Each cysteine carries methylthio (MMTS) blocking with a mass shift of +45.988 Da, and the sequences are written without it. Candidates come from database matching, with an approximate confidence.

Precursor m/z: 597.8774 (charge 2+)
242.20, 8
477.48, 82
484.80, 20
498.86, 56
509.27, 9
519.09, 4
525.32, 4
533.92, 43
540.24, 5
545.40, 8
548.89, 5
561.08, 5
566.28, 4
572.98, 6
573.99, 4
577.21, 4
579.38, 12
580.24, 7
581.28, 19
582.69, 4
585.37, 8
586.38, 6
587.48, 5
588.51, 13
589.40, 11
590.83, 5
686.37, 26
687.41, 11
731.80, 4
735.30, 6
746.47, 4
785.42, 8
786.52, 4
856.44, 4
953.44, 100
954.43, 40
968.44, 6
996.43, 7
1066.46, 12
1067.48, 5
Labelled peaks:
mz,ion
686.37,y6+
785.42,y7+
856.44,y8+
953.44,y9+
477.48,y9++
1066.46,y10+
533.92,y10++
509.27,b5+
735.30,b7+
687.41,y6+ isotope
786.52,y7+ isotope
954.43,y9+ isotope
1067.48,y10+ isotope
Peptide matches:
1) KLPAVPESILK (confidence 99%)
Formula: C56H99N13O15 | Theoretical neutral mass: 1193.7384 Da | Precursor mass error: +1.6 ppm | Explained intensity: 59% | Bonds covered: 6 of 10 | Neutral mass: 1193.740 Da | Order not fixed by the main ion series: P6-E7, S8-K11

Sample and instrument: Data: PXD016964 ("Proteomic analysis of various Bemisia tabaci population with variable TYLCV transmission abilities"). Origin (species): Bemisia tabaci. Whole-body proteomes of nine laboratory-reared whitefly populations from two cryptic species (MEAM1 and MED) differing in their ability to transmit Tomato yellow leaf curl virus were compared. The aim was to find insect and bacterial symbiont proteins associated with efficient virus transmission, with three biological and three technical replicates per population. Recorded for this sample: material: whole adult insects; medium: cotton seedlings. Digestion enzyme: trypsin. Data acquired on LTQ Orbitrap Velos. Fragment m/z values are accurate only to about 0.5.